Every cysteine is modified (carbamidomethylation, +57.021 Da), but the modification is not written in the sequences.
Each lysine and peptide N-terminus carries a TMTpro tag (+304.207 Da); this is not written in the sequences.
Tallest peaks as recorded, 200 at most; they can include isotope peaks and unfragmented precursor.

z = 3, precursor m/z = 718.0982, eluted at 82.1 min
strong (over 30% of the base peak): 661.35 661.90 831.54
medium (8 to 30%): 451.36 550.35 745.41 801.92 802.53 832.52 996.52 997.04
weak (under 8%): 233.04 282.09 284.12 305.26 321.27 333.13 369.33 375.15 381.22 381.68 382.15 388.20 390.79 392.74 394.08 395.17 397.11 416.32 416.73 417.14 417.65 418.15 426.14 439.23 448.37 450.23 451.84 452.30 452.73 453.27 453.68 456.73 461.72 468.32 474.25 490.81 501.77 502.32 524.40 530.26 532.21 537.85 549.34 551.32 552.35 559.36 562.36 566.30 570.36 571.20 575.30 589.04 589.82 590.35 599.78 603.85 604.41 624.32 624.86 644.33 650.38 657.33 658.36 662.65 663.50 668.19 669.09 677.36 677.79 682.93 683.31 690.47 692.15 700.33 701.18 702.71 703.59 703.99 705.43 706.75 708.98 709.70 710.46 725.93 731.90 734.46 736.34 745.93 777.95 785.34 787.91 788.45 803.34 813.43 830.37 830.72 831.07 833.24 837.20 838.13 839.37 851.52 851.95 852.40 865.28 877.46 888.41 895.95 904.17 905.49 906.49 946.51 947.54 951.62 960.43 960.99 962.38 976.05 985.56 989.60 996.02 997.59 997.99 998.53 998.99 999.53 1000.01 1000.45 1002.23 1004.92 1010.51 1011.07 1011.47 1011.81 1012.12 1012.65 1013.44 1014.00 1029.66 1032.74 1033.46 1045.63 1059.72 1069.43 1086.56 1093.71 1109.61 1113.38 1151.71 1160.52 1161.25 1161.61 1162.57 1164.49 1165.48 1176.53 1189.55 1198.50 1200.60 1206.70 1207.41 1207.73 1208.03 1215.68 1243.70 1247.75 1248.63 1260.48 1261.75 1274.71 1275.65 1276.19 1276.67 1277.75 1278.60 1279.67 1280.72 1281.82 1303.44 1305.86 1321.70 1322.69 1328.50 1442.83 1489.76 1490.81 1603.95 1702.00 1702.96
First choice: RTFPVPGFDPAIVK (confident, 99%)
PTMs: only the fixed ones
Mass error: +1.2 ppm
Protein: Phytase-like domain-containing protein (KY5_0552, A0A291Q1F8)
Order taken from the database: R1-V5, P6-F8
Peak labels: 416.32 = y5^2+, 451.36 = y1, 550.35 = y2, 551.32 = y2 isotope, 603.85 = b8^2+, 624.32 = y9^2+, 661.35 = b9^2+, 663.50 = y3, 734.46 = y4, 745.41 = b11^2+, 801.92 = b12^2+, 831.54 = y5, 832.52 = y5 isotope, 851.52 = b13^2+, 888.41 = b5-NH3, 905.49 = b5, 906.49 = b5 isotope, 1206.70 = b8, 1321.70 = b9, 1322.69 = b9 isotope

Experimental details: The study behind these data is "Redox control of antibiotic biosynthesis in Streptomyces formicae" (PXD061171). Sample from Streptomyces formicae. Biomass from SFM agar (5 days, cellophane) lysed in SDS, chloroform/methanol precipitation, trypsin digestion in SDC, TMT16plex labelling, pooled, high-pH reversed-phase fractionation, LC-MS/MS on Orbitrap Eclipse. The sample: material: whole-cell biomass; medium: SFM agar; time: 5 days growth. Digest: trypsin. Instrument = Orbitrap Eclipse; fragmentation = CID. Fragment masses are of low resolution, good to about 0.5 m/z.